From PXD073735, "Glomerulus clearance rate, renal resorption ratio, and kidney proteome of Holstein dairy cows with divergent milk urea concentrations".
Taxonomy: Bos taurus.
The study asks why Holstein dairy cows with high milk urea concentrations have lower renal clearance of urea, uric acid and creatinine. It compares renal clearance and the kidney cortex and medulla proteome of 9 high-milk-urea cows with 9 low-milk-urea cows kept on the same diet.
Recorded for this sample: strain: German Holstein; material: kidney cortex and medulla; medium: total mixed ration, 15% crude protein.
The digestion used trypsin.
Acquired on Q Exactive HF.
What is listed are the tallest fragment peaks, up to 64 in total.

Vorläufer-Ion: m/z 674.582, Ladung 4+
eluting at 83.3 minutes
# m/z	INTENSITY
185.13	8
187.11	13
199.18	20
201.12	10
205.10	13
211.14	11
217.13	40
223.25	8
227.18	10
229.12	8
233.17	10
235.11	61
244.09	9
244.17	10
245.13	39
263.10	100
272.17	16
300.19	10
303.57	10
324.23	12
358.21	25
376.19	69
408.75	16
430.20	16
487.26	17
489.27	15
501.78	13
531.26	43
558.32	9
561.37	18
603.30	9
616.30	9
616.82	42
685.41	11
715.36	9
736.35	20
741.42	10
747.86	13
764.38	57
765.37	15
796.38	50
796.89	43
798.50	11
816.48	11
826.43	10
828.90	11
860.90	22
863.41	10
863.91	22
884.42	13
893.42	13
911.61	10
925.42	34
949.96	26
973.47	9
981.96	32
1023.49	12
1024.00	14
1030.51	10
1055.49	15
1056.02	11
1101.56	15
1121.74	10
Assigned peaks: 272.17 -> y2 | 816.48 -> y6 | 408.75 -> y6++ | 501.78 -> y8++ | 616.82 -> y10++ | 747.86 -> y12++ | 796.38 -> y13++ | 531.26 -> y13+++ | 860.90 -> y14++ | 925.42 -> y15++ | 981.96 -> y16++ | 1055.49 -> y17++ | 736.35 -> y18+++ | 263.10 -> b2 | 376.19 -> b3 | 489.27 -> b4 | 558.32 -> y4-NH3 | 764.38 -> y13-CH4SO++ | 828.90 -> y14-CH4SO++ | 893.42 -> y15-CH4SO++ | 949.96 -> y16-CH4SO++ | 235.11 -> a2 | 199.18 -> int. LL-CO | 201.12 -> int. DL-CO | 211.14 -> int. LP | 217.13 -> int. PF-CO | 227.18 -> int. LL | 229.12 -> int. DL | 245.13 -> int. PF | 324.23 -> int. LLP | 358.21 -> int. LPF | 616.30 -> int. PFLEE
Candidate peptides:
#1 DFLLPFLEEPM[+15.9949]DTEADLQFRPR - confident
Elemental formula: C122H183N29O38S | Calculated monoisotopic mass: 2694.3000 Da | Explained intensity: 69% | Cleavages seen: 13 of 21 | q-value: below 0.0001 | From protein: 26S proteasome non-ATPase regulatory subunit 3 (PSMD3, Q2KJ46) | Measured neutral mass: 2694.299 Da | Residues whose order the peaks leave open: D1-F2, M11-D12, T13-E14, A15-D16, L17-R20, P21-R22